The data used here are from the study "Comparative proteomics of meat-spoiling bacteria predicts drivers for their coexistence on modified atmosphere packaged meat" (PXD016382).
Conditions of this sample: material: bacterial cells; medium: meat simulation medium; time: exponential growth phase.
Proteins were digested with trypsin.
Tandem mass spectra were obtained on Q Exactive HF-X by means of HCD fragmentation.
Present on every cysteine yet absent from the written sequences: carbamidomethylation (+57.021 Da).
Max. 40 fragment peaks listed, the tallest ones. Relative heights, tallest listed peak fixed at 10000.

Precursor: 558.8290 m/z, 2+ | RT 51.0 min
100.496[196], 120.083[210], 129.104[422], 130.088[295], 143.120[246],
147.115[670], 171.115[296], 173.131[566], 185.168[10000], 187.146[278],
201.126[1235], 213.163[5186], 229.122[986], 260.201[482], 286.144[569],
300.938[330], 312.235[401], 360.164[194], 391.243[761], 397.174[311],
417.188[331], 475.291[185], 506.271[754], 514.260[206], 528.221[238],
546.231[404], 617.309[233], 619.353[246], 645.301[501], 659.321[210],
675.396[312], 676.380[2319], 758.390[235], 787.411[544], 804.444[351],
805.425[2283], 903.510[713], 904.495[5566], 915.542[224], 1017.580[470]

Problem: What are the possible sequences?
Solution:
1. VIVEGIN(deam)MIK (firm, 99%)

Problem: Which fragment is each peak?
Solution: a_2 185.17; y_8 904.50; b_2 213.16; y_6 676.38; y_7 805.43; VE-28 internal 201.13; VE internal 229.12; y_3 391.24; y_4 506.27; y_1 147.12; VEG internal 286.14; y_7-18 787.41; y_2 260.20; y_9 1017.58; y_1-18 129.10; b_3 312.24; GIN(deam)M internal 417.19; GI internal 171.12; y_1-17 130.09; y_5 619.35; GI-28 internal 143.12; IN(deam)M internal 360.16